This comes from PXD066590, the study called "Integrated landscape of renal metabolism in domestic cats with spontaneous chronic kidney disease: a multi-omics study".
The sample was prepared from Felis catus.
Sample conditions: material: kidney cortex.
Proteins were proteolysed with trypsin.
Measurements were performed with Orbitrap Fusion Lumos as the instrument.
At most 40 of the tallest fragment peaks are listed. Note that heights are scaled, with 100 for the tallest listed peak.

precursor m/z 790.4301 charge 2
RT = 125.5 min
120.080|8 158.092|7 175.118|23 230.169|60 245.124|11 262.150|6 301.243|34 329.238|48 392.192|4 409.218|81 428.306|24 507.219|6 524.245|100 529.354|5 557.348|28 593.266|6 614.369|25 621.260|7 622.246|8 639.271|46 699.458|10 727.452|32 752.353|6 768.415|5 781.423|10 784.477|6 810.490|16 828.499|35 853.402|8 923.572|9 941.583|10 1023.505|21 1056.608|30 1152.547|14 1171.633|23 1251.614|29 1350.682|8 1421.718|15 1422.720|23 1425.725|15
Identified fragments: 120.080 -> Imm-F | 158.092 -> y(1)-17 | 175.118 -> y(1) | 230.169 -> intact tag | 245.124 -> y(2)-17 | 262.150 -> y(2) | 301.243 -> a(1) | 329.238 -> b(1) | 392.192 -> y(3)-17 | 409.218 -> y(3) | 428.306 -> b(2) | 507.219 -> y(4)-17 | 524.245 -> y(4) | 529.354 -> a(3) | 557.348 -> b(3) | 614.369 -> b(4) | 621.260 -> y(5)-18 | 622.246 -> y(5)-17 | 639.271 -> y(5) | 699.458 -> a(5) | 727.452 -> b(5) | 752.353 -> y(6) | 781.423 -> parent-18^2 | 810.490 -> b(6)-18 | 828.499 -> b(6) | 853.402 -> y(7) | 923.572 -> b(7)-18 | 941.583 -> b(7) | 1023.505 -> y(9) | 1056.608 -> b(8) | 1152.547 -> y(10) | 1171.633 -> b(9) | 1251.614 -> y(11)
Likeliest peptide: [TMT6plex]-VVEGLTIN[Deamidated]DFSR
Confidence in the match: 0.99
Mods: a TMT 6/10/11-plex tag on the N-terminus and deamidation on N8
Chemical formula: C67[13C]4H115N16[15N]O23
Precursor error: +0.0 ppm
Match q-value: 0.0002
Taxon: Felis catus
Observed mass: 1578.846 Da